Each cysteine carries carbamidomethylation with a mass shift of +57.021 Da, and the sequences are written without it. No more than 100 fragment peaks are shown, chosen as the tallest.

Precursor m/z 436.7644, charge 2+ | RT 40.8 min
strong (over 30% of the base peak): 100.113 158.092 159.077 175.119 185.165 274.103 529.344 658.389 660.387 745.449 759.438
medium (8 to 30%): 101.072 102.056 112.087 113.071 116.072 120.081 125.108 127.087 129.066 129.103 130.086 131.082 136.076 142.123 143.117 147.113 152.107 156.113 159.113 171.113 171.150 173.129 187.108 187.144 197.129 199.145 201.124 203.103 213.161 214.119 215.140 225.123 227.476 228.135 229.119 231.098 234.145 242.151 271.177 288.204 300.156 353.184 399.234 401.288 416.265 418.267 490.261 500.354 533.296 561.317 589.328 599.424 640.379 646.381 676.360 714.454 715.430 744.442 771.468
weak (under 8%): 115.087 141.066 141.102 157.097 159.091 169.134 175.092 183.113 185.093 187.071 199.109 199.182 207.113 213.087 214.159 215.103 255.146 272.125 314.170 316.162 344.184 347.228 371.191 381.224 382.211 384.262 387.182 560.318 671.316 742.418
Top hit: TGDVVLIR
Match confidence: 99%
Not ruled out: none in contention
Modifications: none
Calculated mass: 871.5127 Da
Error: +1.8 ppm
Intensity explained: 24%
Source protein: GEO07594p1 (mRpS17, Q9W199)
Protein positions: 55-62
Organism: Drosophila melanogaster
Observed mass: 871.514 Da
Peak labels:
y1 175.119
y1-NH3 158.092
b3 274.103
b2 159.077
y2-NH3 271.177
y4 500.354
y2 288.204
y5 599.424
a2 131.082
y3 401.288
y6 714.454
y7 771.468
Imm-R-NH3 112.087
y3-NH3 384.262
internal DVV 314.170
internal GDVV 371.191
internal GDV 272.125
b2-H2O 141.066
Likely co-fragmented peptide: LTELQLR [z=2] - b2 215.140, b3 344.184, y3 416.265, y4 529.344, y5 658.389, y6 759.438

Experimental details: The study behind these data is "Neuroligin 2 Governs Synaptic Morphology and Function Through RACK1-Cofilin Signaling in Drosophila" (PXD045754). organism=Drosophila melanogaster. Sample conditions: extract: affinity pull-down. Proteins were proteolysed with trypsin. Instrument used: Q Exactive. Fragmentation used: HCD.